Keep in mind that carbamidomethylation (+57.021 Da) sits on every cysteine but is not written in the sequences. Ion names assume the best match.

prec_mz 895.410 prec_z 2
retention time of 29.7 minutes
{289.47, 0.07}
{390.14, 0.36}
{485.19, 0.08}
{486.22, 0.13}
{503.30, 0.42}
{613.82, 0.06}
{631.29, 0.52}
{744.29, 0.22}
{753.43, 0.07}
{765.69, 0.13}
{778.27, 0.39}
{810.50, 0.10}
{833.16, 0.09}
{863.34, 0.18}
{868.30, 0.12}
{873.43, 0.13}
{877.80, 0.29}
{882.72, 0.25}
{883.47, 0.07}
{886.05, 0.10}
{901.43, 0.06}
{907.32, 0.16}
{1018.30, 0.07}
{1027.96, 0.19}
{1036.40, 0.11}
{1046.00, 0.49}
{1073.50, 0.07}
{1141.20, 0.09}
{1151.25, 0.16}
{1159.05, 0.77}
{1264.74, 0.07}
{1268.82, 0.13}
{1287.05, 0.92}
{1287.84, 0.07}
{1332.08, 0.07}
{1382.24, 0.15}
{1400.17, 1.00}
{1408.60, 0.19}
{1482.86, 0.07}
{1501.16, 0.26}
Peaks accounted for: y3 at 390.14, y4-H2O at 485.19, y4-NH3 at 486.22, y4 at 503.30, y5 at 631.29, y6 at 744.29, y12(2+) at 778.27, prec-H2O(2+) at 886.05, y7 at 907.32, y8 at 1036.40, b8 at 1046.00, b9-H2O at 1141.20, y9 at 1151.25, b9 at 1159.05, b11-H2O at 1382.24, b11 at 1400.17, y11 at 1408.60
Plausible peptides: {"AYM(ox)QEDEYLQLTNR": 0.99}
Elemental formula: C76H116N20O28S | Matched intensity: 60% | Bond coverage: 9 of 13 | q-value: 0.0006 | From protein: dUTP diphosphatase (C8U37_11174, A0A2T5IJL1) | Protein positions: 87-100 | Taxon: Trichococcus patagoniensis | Observed mass: 1788.805 Da

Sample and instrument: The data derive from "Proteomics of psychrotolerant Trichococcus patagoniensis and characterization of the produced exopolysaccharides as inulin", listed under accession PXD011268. Sample species: Trichococcus patagoniensis. Experimental condition: strain: DSM 18806T; material: cells; treatment: growth at 30 °C; extract: French press lysate, in-gel tryptic digest; fraction: gel slice d. Enzymatic digestion was performed using trypsin. Instrument used: LTQ Orbitrap. Fragmentation used: CID. Fragments were measured at unit resolution, so match them within 0.5 m/z.